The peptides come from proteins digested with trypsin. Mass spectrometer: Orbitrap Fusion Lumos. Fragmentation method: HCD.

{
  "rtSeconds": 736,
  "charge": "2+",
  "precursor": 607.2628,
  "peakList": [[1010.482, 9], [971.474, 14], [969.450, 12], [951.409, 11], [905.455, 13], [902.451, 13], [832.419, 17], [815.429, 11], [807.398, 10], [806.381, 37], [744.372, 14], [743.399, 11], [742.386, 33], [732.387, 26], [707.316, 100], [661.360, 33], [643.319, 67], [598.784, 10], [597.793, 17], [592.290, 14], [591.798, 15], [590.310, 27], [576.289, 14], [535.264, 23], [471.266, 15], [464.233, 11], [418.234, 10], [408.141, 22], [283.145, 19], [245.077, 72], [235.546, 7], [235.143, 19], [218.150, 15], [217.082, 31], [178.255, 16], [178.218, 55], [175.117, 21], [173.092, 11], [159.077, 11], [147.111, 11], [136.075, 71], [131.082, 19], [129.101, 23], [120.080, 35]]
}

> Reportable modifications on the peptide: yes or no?
Yes: oxidation on M9.

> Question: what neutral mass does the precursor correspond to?
It comes to 1212.511 Da, via (m/z − 1.00728) × 2.

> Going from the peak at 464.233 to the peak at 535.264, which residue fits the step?
Measured gap 71.031 versus residue mass 71.037: a match to alanine (A).

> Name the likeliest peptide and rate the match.
DEYVGDAAM(ox)AR (confidence 99%)

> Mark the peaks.
175.117 (y1+); 464.233 (y4+); 535.264 (y5+); 707.316 (y7+); 806.381 (y8+); 969.450 (y9+); 245.077 (b2+); 408.141 (b3+); 471.266 (y5-CH4SO+); 643.319 (y7-CH4SO+); 742.386 (y8-CH4SO+); 217.082 (a2+); 136.075 (immonium Y)

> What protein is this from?
Uncharacterized protein (I4F81_007705, A0ACC3C4P5, Pyropia yezoensis), residues 59 to 69; the same sequence is also encoded elsewhere (other genes: 2).

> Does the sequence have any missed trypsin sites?
Zero.